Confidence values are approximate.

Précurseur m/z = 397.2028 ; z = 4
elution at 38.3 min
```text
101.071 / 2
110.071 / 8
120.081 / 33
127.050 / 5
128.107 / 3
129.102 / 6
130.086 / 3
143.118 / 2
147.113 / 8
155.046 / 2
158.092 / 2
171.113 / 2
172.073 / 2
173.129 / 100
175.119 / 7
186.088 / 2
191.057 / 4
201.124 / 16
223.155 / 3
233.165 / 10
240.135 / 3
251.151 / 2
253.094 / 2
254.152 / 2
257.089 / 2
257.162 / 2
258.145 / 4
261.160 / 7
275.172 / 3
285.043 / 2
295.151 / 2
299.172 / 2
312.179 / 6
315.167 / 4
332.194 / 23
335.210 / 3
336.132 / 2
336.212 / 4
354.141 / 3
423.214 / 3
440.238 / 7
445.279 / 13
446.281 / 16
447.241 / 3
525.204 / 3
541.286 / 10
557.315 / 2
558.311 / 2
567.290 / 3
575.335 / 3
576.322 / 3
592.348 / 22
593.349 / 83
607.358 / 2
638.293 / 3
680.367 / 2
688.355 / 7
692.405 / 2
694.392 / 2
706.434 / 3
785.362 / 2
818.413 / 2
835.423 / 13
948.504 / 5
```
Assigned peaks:
175.119 → y(1) +R
312.179 → y(2) +H
440.238 → y(3) +Q
541.286 → y(4) +T
688.355 → y(5) +F
835.423 → y(6) +F
948.504 → y(7) +I
171.113 → b(2) +LG
638.293 → b(6)
158.092 → y(1)-NH3
295.151 → y(2)-NH3
423.214 → y(3)-NH3
143.118 → a(2)
257.162 → a(3)
336.132 → internal TDH-H2O
354.141 → internal TDH
101.071 → imm Q
110.071 → imm H
120.081 → imm F
Matches:
1. LGNTDHIFFTQHR [confident]
Explained intensity: 23%
Backbone bonds with an ion: 8 of 12
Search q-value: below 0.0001
Protein: Sortilin, putative (TGME49_290160, S8F3E1)
Location: 303-315
Organism: Toxoplasma gondii
Measured neutral mass: 1584.782 Da
Order not shown by the fragments: L1-G2, N3-H6

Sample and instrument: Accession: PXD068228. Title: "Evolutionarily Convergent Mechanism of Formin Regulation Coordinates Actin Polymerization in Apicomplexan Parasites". Species of origin: Toxoplasma gondii ME49. Peptides were generated by digestion with trypsin. Instrument for these spectra: Orbitrap Eclipse.